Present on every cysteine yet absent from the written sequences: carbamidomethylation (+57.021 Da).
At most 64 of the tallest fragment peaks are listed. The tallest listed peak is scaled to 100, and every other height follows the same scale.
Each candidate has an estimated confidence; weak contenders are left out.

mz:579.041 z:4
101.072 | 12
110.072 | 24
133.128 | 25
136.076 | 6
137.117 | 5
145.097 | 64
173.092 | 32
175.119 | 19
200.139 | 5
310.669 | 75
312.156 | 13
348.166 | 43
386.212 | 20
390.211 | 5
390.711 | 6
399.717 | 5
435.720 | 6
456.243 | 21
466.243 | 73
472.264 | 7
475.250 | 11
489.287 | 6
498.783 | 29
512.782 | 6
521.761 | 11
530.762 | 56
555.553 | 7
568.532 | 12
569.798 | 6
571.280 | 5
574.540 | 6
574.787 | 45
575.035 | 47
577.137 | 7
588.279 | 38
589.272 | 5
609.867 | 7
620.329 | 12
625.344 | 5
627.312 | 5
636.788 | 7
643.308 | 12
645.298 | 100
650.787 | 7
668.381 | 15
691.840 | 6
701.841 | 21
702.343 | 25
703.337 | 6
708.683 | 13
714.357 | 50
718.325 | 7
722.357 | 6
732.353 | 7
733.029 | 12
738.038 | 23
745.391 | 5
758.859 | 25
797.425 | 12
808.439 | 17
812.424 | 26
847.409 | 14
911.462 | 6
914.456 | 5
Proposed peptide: TAGRPGKENINDEPVDMSARR
Estimated confidence: secure
Formula: C93H157N33O34S
Theoretical neutral mass: 2312.1291 Da
Intensity explained: 74%
Protein match: Transcriptional repressor p66-beta (GATAD2B, Q8WXI9)
Neutral mass: 2312.135 Da
What each peak is:
101.072 | 12 unassigned
110.072 | 24 unassigned
133.128 | 25 unassigned
136.076 | 6 unassigned
137.117 | 5 unassigned
145.097 | 64 a2
173.092 | 32 b2
175.119 | 19 y1
200.139 | 5 unassigned
310.669 | 75 y5++
312.156 | 13 internal PVD
348.166 | 43 unassigned
386.212 | 20 b4
390.211 | 5 b8-H2O++
390.711 | 6 unassigned
399.717 | 5 unassigned
435.720 | 6 unassigned
456.243 | 21 b9++
466.243 | 73 y8++
472.264 | 7 y4-NH3
475.250 | 11 unassigned
489.287 | 6 y4
498.783 | 29 unassigned
512.782 | 6 b10++
521.761 | 11 y9-H2O++
530.762 | 56 y9++
555.553 | 7 unassigned
568.532 | 12 unassigned
569.798 | 6 b11++
571.280 | 5 unassigned
574.540 | 6 precursor-H2O++++
574.787 | 45 precursor-NH3++++
575.035 | 47 precursor-NH3++++ isotope
577.137 | 7 unassigned
588.279 | 38 y10++
589.272 | 5 unassigned
609.867 | 7 unassigned
620.329 | 12 y5
625.344 | 5 unassigned
627.312 | 5 b12++
636.788 | 7 y11-NH3++
643.308 | 12 y17+++
645.298 | 100 y11++
650.787 | 7 unassigned
668.381 | 15 b7
691.840 | 6 b13++
701.841 | 21 y12++
702.343 | 25 y12++ isotope
703.337 | 6 unassigned
708.683 | 13 unassigned
714.357 | 50 y19+++
718.325 | 7 y6-NH3
722.357 | 6 unassigned
732.353 | 7 unassigned
733.029 | 12 unassigned
738.038 | 23 y20+++
745.391 | 5 unassigned
758.859 | 25 y13++
797.425 | 12 b8
808.439 | 17 unassigned
812.424 | 26 unassigned
847.409 | 14 b16++
911.462 | 6 b9
914.456 | 5 y8-NH3

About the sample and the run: organism=Homo sapiens. Conditions of this sample: extract: whole proteome; method: triplex SILAC (light/medium/heavy), basic reversed-phase fractionation, Q Exactive; silac mix: light DMSO, medium lenalidomide 1 uM, heavy lenalidomide 10 uM; fraction: 11. Protease: trypsin. Peptides were fragmented with HCD.